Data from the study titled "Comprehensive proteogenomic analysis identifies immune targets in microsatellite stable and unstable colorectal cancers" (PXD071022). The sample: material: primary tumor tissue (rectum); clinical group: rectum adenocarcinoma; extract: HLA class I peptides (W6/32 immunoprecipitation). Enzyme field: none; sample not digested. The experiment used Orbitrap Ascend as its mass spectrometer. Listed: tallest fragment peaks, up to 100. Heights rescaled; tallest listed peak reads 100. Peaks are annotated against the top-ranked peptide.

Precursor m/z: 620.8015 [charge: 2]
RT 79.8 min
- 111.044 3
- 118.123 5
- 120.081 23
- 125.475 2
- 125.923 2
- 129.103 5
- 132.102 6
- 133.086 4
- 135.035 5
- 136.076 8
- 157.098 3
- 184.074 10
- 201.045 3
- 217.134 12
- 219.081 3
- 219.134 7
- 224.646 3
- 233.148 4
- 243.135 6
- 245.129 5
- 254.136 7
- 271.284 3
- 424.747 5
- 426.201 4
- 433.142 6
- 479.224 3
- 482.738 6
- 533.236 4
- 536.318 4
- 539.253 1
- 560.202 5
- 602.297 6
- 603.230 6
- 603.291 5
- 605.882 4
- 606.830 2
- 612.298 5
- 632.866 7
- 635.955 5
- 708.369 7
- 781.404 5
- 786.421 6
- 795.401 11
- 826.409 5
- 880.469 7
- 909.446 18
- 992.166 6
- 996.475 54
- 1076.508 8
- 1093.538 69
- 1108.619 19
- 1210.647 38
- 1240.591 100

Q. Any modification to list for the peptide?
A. Negative.

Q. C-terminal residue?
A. Leucine or isoleucine, i.e. L/I.

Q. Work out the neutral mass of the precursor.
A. 1239.588 Da, obtained as 2 × (m/z − 1.00728).

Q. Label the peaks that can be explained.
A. 120.081 is Imm-F | 132.102 is y1 | 217.134 is a2 | 233.148 is y2 | 245.129 is b2 | 533.236 is b5 | 536.318 is y4 | 708.369 is y6 | 795.401 is y7 | 909.446 is y8 | 996.475 is y9 | 1076.508 is y10-NH3 | 1093.538 is y10 | 1240.591 is precursor

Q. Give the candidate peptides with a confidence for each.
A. FPSNSGDRFTL - confident, 99%